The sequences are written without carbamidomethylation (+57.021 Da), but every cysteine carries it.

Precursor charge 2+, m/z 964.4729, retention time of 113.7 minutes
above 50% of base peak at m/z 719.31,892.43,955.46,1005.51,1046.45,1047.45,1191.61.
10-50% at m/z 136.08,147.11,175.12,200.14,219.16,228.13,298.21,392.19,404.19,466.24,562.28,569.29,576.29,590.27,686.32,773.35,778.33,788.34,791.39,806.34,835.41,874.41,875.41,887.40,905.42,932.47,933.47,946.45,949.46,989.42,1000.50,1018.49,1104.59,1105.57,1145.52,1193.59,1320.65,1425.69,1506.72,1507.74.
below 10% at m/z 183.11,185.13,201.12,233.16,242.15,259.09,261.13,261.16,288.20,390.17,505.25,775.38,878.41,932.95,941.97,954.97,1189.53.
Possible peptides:
1. (ac)-HIEWESVLTNTAGCLR, probability 0.99
Modifications: acetylation on the N-terminus; Mass error: +2.8 ppm; Matched intensity: 48%; Backbone bonds with an ion: 10 of 15; Species: Homo sapiens; Measured neutral mass: 1926.931 Da
Assigned peaks: 175.12 = y1+; 288.20 = y2+; 505.25 = y4+; 576.29 = y5+; 791.39 = y7+; 892.43 = y8+; 1005.51 = y9+; 1104.59 = y10+; 1191.61 = y11+; 1320.65 = y12+; 875.41 = y8-NH3+; 404.19 = b3-H2O+; 590.27 = b4-H2O+; 719.31 = b5-H2O+; 806.34 = b6-H2O+; 905.42 = b7-H2O+; 1018.49 = b8-H2O+; 955.46 = precursor-H2O++

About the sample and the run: The sample derives from Homo sapiens. Recorded for this sample: material: colon mucosal biopsy (sigmoid colon); clinical group: healthy; treatment: formalin-fixed paraffin-embedded; time: 0 min before stabilization; method: label-free nanoLC-MS/MS, Q Exactive Plus, positive HCD. The digest was prepared with trypsin. Fragmentation used: HCD.